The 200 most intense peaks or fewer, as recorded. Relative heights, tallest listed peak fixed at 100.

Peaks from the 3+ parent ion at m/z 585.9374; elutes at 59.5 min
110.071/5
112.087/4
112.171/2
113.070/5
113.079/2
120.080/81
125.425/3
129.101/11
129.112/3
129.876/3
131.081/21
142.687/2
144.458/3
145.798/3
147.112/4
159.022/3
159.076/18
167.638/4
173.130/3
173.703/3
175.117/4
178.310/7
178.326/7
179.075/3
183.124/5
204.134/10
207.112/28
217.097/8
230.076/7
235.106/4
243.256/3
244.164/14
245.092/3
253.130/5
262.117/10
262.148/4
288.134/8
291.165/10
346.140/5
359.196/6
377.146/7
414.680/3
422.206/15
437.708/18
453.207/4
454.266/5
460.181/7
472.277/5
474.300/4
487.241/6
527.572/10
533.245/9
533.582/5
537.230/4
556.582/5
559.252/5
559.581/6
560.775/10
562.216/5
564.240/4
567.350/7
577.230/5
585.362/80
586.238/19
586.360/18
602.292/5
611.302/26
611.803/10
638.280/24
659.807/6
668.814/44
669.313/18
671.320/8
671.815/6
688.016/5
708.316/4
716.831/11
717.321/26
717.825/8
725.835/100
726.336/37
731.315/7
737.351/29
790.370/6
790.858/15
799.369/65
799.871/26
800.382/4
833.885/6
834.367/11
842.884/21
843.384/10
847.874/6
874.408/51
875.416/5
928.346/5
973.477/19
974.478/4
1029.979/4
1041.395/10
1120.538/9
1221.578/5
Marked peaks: 110.071 is imm H, 120.080 is imm F, 129.101 is y1-18, 131.081 is a2, 147.112 is y1, 159.076 is b2, 204.134 is y2, 207.112 is int. SF-28, 217.097 is int. SF-18, 230.076 is int. ND, 235.106 is int. SF, 262.117 is int. FN, 288.134 is b3-18, 291.165 is y3, 377.146 is int. FND, 422.206 is y4, 437.708 is y8^2, 453.207 is int. HVTD, 487.241 is y9^2, 533.245 is y14^3, 533.582 is y14^3 iso1, 537.230 is y5, 560.775 is y10^2, 602.292 is y11-18^2, 611.302 is y11^2, 611.803 is y11^2 iso1, 638.280 is y6, 659.807 is y12-18^2, 668.814 is y12^2, 669.313 is y12^2 iso1, 716.831 is y13-18^2, 717.321 is y13-17^2, 717.825 is y13-17^2 iso1, 725.835 is y13^2, 726.336 is y13^2 iso1, 737.351 is y7, 790.370 is y14-18^2, 790.858 is y14-17^2, 799.369 is y14^2, 799.871 is y14^2 iso1, 833.885 is y15-18^2, 834.367 is y15-17^2, 842.884 is y15^2, 843.384 is y15^2 iso1, 874.408 is y8, 875.416 is y8 iso1, 973.477 is y9, 974.478 is y9 iso1, 1120.538 is y10, 1221.578 is y11
Assignment: ASFNDTFVHVTDMSGK (prob. 99%)
Elemental formula: C76H114N20O26S
Theoretical neutral mass: 1754.7934 Da
Precursor mass error: -1.7 ppm
Explained intensity: 72%
Backbone bonds with an ion: 15 of 15
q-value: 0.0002
Order not fixed by the main ion series: none

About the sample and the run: Species in the dataset: Yarrowia lipolytica and Rhodotorula toruloides. Recorded for this sample: strain: IFO0880; material: cells; method: label-free data-dependent acquisition, Orbitrap Fusion Lumos. Protease: trypsin. Peptides were fragmented with HCD.